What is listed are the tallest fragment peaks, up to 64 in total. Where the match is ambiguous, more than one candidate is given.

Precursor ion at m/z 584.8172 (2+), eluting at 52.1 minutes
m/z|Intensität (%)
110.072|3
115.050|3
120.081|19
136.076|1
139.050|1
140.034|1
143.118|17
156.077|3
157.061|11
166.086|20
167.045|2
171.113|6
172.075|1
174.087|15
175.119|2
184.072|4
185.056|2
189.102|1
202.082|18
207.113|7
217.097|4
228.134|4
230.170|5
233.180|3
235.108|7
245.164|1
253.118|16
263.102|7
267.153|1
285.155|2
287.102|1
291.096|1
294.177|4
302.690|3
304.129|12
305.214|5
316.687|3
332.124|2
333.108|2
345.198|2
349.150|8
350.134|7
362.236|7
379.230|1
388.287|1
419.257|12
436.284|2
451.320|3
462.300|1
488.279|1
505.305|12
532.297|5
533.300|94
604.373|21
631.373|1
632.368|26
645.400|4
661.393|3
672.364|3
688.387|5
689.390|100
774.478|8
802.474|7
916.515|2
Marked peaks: 120.081 immonium F | 143.118 int(GI-CO) | 166.086 y1 | 171.113 int(GI) | 174.087 int(NS-CO) | 184.072 int(NS-H2O) | 202.082 int(NS) | 228.134 int(IN) | 235.108 y2-H2O | 253.118 y2 | 285.155 int(GIN) | 305.214 cleaved tag | 349.150 y3-H2O | 350.134 y3-NH3 | 362.236 b1 | 419.257 b2 | 505.305 a3 | 533.300 b3 | 604.373 a4 | 632.368 b4 | 661.393 a5 | 672.364 b5-NH3 | 689.390 b5 | 774.478 a6 | 802.474 b6 | 916.515 b7
Assignment: (tmtpro)-GGNVGINSF
Chance of being right: 99%
Competing matches: none in contention
Monoisotopic mass: 1167.6209 Da | Precursor mass error: -0.9 ppm | Intensity explained: 79% | Backbone bonds with an ion: 8 of 8 | Protein: Fatty acid synthase (FASN, P49327) | Neutral mass: 1167.620 Da | Order not fixed by the main ion series: none

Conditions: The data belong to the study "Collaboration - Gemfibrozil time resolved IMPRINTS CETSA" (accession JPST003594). The sample was prepared from Homo sapiens. The proteins had been digested by trypsin. The spectra come from Q Exactive, and fragmentation was by HCD.